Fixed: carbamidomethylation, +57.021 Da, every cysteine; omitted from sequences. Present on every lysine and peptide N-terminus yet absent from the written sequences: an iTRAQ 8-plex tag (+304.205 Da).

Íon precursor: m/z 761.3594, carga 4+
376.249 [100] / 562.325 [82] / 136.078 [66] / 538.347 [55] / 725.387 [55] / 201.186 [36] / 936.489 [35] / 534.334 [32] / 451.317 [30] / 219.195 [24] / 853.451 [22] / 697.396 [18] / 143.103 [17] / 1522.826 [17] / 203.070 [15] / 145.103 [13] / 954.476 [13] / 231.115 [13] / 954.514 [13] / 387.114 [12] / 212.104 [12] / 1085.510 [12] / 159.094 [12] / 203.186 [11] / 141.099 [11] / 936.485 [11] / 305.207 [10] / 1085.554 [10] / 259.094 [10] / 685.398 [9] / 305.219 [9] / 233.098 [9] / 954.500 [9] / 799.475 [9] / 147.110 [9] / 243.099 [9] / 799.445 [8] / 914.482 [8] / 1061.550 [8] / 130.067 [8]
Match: AWYQTMVSDSDYTEFDNFSK
Confidence in the match: 99%
Chemical formula: C123[13C]14H196N30[15N]2O44S
Mass error: -4.2 ppm
Matched intensity: 65%
Bond coverage: 11 of 19
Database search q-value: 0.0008
Residues the ladder does not order: V7-E14, N17-F18
Annotated peaks: 376.249 -> b1; 562.325 -> b2; 136.078 -> imm Y; 538.347 -> y2; 725.387 -> b3; 936.489 -> b5-H2O; 534.334 -> a2; 451.317 -> y1; 853.451 -> b4; 697.396 -> a3; 231.115 -> internal MV; 159.094 -> imm W; 1085.554 -> b6; 954.500 -> b5; 799.475 -> y4; 914.482 -> y5; 1061.550 -> y6

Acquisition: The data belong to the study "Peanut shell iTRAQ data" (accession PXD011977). Sample origin: Arachis hypogaea. Experimental condition: run type: fraction series; material: shell; extract: high-pH reversed-phase peptide fraction; itraq channels: mixed treatment conditions. Proteins were subjected to digestion with trypsin. Measurements were performed with TripleTOF 5600 as the instrument.